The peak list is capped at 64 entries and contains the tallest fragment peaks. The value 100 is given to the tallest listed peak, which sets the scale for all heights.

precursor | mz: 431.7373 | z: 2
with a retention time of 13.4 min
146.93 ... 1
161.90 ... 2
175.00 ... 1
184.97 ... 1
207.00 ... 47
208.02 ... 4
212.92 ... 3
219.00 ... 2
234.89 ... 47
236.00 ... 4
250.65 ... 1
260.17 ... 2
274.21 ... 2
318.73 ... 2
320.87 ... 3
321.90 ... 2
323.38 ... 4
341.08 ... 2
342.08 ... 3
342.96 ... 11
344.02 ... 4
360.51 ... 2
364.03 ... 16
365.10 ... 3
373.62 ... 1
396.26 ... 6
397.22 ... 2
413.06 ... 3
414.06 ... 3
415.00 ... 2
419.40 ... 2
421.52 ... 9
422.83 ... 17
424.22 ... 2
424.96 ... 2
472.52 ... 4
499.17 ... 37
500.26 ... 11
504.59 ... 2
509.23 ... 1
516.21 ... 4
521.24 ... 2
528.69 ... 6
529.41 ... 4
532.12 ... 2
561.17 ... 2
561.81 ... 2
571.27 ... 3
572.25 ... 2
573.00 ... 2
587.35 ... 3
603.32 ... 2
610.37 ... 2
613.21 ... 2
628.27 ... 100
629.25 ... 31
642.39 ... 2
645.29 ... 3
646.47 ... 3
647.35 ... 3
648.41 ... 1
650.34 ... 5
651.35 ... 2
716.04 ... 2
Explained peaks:
- 499.17: y5
- 628.27: y6
- 234.89: b2
- 364.03: b3
- 610.37: y6-H2O
- 207.00: a2
- 422.83: prec-H2O++
- 365.10: b3 isotope
- 500.26: y5 isotope
- 629.25: y6 isotope
Match: SFEPAALK [0.85]
Formula: C40H63N9O12
Order not shown by the fragments: S1-F2, P4-K8

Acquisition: Microbial isolates from water of two industrial radionuclide storage pools were cultured and identified by tandem mass spectrometry proteotyping (phylopeptidomics). Each isolate proteome was analysed to determine its taxonomy, with no experimental comparison between conditions. Peptides were generated by digestion with trypsin. Instrument = LTQ Orbitrap. Fragment m/z values are accurate only to about 0.5.